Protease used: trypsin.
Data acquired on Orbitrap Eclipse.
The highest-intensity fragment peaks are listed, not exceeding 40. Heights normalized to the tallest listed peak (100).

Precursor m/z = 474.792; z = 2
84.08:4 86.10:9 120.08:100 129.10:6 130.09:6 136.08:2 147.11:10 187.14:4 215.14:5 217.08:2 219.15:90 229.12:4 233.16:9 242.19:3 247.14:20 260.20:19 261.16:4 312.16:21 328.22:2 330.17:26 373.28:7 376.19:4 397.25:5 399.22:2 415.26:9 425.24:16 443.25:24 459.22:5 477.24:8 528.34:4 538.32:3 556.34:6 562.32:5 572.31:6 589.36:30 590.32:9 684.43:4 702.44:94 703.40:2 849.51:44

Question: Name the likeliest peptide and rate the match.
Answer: VFLDTLIK
Confidence: firm

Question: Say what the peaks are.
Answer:
* 147.11 = y1
* 260.20 = y2
* 373.28 = y3
* 589.36 = y5
* 702.44 = y6
* 849.51 = y7
* 247.14 = b2
* 129.10 = y1-H2O
* 130.09 = y1-NH3
* 242.19 = y2-H2O
* 684.43 = y6-H2O
* 219.15 = a2
* 187.14 = internal TL-CO
* 215.14 = internal TL
* 217.08 = internal DT
* 229.12 = internal LD
* 233.16 = internal FL-CO
* 261.16 = internal FL
* 312.16 = internal LDT-H2O
* 328.22 = internal TLI
* 330.17 = internal LDT
* 376.19 = internal FLD
* 443.25 = internal LDTL
* 477.24 = internal FLDT
* 84.08 = imm K-NH3
* 86.10 = imm L/I
* 120.08 = imm F

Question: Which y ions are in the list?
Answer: y1, y2, y3, y5, y6 and y7.

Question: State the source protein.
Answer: DUF1995 domain-containing protein (KIW84_064050, A0A9D5A7L0, Pisum sativum), residues 149 to 156.

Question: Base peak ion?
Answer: The ion at m/z 120.08 is imm F, corresponding to the immonium ion of phenylalanine.